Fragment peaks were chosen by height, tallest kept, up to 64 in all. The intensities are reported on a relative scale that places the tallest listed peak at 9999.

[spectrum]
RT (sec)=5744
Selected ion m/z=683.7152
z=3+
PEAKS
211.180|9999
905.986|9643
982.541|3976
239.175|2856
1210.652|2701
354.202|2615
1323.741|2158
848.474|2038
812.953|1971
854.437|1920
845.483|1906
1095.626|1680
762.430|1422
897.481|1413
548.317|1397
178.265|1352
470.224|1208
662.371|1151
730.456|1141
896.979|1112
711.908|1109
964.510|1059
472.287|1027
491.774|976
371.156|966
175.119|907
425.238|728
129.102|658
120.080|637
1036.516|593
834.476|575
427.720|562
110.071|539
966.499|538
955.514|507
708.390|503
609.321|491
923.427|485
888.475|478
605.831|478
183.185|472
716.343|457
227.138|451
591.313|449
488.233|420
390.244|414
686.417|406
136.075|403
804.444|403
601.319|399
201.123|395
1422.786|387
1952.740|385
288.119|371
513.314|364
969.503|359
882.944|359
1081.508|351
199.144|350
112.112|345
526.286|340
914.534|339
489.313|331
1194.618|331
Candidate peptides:
1) [Delta:H(2)C(2)]-LVDATTVIDIHDLQVSKR | 85%
2) another sequence or form | 15%
Modified residues: an acetaldehyde adduct on the N-terminus | Calculated mass: 2048.1266 Da | Intensity explained: 77% | Backbone bonds with an ion: 15 of 17 | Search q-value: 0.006 | Species: Saccharomyces cerevisiae | Neutral mass: 2048.124 Da | Order not fixed by the main ion series: L13-Q14, S16-K17
What each peak is:
- y1 +R, 175.119
- y3 +SK, 390.244
- y4 +V, 489.313
- y6 +LQ, 730.456
- y7 +D, 845.483
- y8 +H, 982.541
- y8(2+), 491.774
- y9 +I, 1095.626
- y9(2+), 548.317
- y10 +D, 1210.652
- y10(2+), 605.831
- y11 +I, 1323.741
- y11(2+), 662.371
- y12(2+) +V, 711.908
- y13(2+) +T, 762.430
- y14(2+) +T, 812.953
- y15(2+) +A, 848.474
- y16(2+) +D, 905.986
- y17(2+) +V, 955.514
- b2 +[Delta:H(2)C(2)]-LV, 239.175
- b3 +D, 354.202
- b4 +A, 425.238
- b5 +T, 526.286
- y4-NH3, 472.287
- y14-NH3(2+), 804.444
- y16-H2O(2+), 896.979
- b6-H2O, 609.321
- b7-H2O, 708.390
- a1, 112.112
- a2, 211.180
- int. TV, 201.123
- int. DAT, 288.119
- H immonium, 110.071
- y16-H2O(2+) isotope, 897.481

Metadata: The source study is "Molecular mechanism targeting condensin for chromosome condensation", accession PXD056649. The sample analysed here came from Saccharomyces cerevisiae. Recorded for this sample: material: recombinant Sgo1 (350-590) with Ycg1 (6-932, delta 499-555)-Brn1 (384-529); treatment: BS3 crosslinking; extract: gel band, trypsin digest. Enzyme: trypsin. Data acquired on Orbitrap Fusion Lumos.